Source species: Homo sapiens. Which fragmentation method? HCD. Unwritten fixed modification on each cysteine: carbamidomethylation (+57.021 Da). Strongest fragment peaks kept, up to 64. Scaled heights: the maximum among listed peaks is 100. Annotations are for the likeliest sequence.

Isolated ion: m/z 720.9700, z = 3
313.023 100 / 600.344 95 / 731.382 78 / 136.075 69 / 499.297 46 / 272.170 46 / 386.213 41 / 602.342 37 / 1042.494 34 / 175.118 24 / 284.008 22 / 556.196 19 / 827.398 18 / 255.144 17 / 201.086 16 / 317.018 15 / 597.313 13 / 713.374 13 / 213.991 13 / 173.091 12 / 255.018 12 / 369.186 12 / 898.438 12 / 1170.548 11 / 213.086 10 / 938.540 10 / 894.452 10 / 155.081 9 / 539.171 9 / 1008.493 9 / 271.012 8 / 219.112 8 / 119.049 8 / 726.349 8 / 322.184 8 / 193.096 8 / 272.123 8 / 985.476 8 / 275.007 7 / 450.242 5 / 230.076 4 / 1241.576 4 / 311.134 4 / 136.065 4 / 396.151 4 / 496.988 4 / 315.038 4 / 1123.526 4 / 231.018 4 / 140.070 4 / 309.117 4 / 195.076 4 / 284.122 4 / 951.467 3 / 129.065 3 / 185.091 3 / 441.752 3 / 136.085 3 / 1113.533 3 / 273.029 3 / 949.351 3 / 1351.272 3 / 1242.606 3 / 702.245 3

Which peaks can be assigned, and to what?
175.12 y(1); 272.17 y(2); 386.21 y(3); 499.30 y(4); 600.34 y(5); 731.38 y(6); 894.45 y(7); 951.47 y(8); 1008.49 y(9); 1123.53 y(10); 255.14 y(2)-NH3; 369.19 y(3)-NH3; 713.37 y(6)-H2O; 213.09 b(2)-H2O; 556.20 b(5)-H2O; 949.35 b(8)-H2O; 155.08 internal TA-H2O; 173.09 internal TA; 230.08 internal ND; 136.08 Y immonium

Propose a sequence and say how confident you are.
ETNNDYETADGGYMTLNPR
Estimated confidence: 0.99
Also possible: none